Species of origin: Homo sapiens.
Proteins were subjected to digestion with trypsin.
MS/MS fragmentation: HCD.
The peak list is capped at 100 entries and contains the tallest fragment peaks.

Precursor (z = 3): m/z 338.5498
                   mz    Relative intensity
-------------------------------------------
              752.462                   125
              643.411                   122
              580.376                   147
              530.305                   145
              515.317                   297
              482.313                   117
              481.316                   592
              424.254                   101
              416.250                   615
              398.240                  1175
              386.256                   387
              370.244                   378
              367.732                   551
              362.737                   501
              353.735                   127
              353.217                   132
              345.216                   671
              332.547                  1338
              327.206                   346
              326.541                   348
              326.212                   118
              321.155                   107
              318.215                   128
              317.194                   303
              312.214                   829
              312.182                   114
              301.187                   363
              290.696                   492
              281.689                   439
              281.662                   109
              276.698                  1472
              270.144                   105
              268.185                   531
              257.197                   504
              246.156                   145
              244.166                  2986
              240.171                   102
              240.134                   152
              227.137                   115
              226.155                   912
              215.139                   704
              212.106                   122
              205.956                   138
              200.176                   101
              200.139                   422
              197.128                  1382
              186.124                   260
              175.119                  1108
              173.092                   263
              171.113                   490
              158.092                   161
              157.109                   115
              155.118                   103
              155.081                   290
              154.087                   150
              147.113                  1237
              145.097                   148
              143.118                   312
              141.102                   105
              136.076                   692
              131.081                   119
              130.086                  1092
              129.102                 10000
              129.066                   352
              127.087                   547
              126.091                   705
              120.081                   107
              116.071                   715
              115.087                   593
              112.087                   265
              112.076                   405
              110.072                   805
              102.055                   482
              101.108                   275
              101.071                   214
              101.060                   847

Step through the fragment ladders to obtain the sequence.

The precursor at m/z 338.5498 with charge 3+ has a neutral mass of 1012.628 Da.

The y ladder begins at 19.018 (water plus a proton) and is read from the C-terminus:
y1 147.113: +128.095 = K
y2 244.166: +97.053 = P
y3 345.216: +101.050 = T
y4 416.250: +71.034 = A
y5 515.317: +99.067 = V
y6 643.411: +128.094 = K
Subtracting the last y ion from MH+: 370.22 = unidentified residues

The steps fix [370.22]KVATPK, where a mass stands for residues that they leave open.

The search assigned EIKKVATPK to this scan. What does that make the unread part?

- EIK: calculated 370.222, observed 370.22
The whole peptide comes to 1012.628 Da, against 1012.628 measured.

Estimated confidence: 99%
Interpreted peaks: 129.10 [y1-H2O], 244.17 [y2], 332.55 [precursor-H2O³⁺], 147.11 [y1], 398.24 [y4-H2O], 130.09 [y1-NH3], 226.16 [y2-H2O], 215.14 [a2], 345.22 [y3], 416.25 [y4], 481.32 [b4-H2O], 290.70 [b5-H2O²⁺], 102.06 [a1], 386.26 [y7²⁺], 327.21 [y3-H2O], 515.32 [y5], 101.11 [immonium K], 580.38 [b5-H2O], 353.22 [b3-H2O], 752.46 [b7-H2O], 643.41 [y6], 326.21 [b6-H2O²⁺], 227.14 [y2-NH3], 270.14 [internal-ATP]